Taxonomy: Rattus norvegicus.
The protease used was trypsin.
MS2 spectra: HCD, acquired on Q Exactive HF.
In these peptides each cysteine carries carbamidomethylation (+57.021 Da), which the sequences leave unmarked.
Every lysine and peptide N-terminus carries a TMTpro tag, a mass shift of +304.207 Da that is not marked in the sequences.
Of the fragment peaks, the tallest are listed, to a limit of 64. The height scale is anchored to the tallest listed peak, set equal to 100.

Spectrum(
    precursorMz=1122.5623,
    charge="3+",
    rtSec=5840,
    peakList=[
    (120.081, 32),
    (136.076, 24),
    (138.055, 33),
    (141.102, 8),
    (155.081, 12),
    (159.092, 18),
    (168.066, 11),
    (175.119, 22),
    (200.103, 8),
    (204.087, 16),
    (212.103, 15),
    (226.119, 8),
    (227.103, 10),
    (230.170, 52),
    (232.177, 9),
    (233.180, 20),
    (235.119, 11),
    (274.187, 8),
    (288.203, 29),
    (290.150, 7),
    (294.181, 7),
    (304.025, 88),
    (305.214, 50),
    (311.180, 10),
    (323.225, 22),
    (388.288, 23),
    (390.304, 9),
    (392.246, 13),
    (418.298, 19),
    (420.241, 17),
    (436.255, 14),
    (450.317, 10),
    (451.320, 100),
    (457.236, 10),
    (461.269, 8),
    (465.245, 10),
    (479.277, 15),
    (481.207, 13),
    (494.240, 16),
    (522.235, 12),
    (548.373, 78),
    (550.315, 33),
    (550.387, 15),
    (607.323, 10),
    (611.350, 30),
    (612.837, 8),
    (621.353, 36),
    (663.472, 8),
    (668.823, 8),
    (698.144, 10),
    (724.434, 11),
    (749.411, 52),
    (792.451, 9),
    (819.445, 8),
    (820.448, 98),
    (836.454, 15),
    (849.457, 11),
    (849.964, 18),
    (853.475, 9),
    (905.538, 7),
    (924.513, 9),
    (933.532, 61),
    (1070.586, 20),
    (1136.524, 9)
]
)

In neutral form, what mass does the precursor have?
By the relation M = (m/z − 1.00728) × 3, M is 3364.665 Da.

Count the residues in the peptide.
25 residues long.

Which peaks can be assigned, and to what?
- 451.320: y1
- 611.350: y2
- 724.434: y3
- 853.475: y4
- 924.513: y5
- 392.246: b1
- 479.277: b2
- 550.315: b3
- 621.353: b4
- 749.411: b5
- 820.448: b6
- 933.532: b7
- 1070.586: b8
- 612.837: b10++
- 836.454: y4-NH3
- 461.269: b2-H2O
- 792.451: a6
- 905.538: a7
- 155.081: int. PG
- 200.103: int. AQ
- 235.119: int. HP
- 522.235: int. PGYGF
- 120.081: imm F
- 136.076: imm Y
- 305.214: intact tag

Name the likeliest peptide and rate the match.
#1 SSAAQAIHPGYGFLSENMEFAELCK [near certain, 99%]

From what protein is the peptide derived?
Methylcrotonoyl-CoA carboxylase subunit alpha, mitochondrial (Mccc1, F1LP30), residues 159 to 183.

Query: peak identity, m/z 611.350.
m/z 611.350 is identified as y2, representing the last 2 residues (CK), charge 1+.

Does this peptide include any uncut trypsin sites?
No, none.

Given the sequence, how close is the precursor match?
-2.0 ppm, based on a calculated m/z of 1122.5645.